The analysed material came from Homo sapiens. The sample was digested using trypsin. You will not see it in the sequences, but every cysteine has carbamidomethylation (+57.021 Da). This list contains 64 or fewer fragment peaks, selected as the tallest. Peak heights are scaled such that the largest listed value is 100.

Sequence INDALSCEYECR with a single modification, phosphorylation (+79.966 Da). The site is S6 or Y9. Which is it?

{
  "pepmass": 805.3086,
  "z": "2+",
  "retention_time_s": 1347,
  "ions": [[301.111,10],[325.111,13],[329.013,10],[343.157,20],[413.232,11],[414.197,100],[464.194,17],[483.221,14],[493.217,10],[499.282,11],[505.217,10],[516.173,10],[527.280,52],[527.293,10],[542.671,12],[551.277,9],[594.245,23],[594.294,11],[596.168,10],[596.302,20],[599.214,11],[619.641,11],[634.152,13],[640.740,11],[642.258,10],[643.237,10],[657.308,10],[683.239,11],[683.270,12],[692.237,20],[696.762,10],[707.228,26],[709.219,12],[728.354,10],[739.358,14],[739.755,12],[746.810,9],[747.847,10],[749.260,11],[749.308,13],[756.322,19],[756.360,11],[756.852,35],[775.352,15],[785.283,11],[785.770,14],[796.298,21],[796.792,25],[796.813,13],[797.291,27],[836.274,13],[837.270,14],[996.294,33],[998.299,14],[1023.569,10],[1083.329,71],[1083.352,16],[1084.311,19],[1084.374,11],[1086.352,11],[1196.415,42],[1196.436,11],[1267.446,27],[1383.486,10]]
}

y4+ at 707.228, y5+ at 836.274 and y6+ at 996.294 can be explained by Y9 but not by S6. The modification is placed on Y9, which gives INDALSCEY(+79.97)ECR.

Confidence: firm, 99%
Peak assignments:
  343.16 b3+
  414.20 b4+
  464.19 y3+
  527.28 b5+
  596.30 b6-H2O+
  683.24 y10-NH3++
  707.23 y4+
  739.76 y11-H2O++
  756.32 parent-H3PO4++
  796.30 parent-H2O++
  796.79 parent-NH3++
  797.29 parent-NH3++ iso1
  836.27 y5+
  837.27 y5+ iso1
  996.29 y6+
  1083.33 y7+
  1196.42 y8+
  1267.45 y9+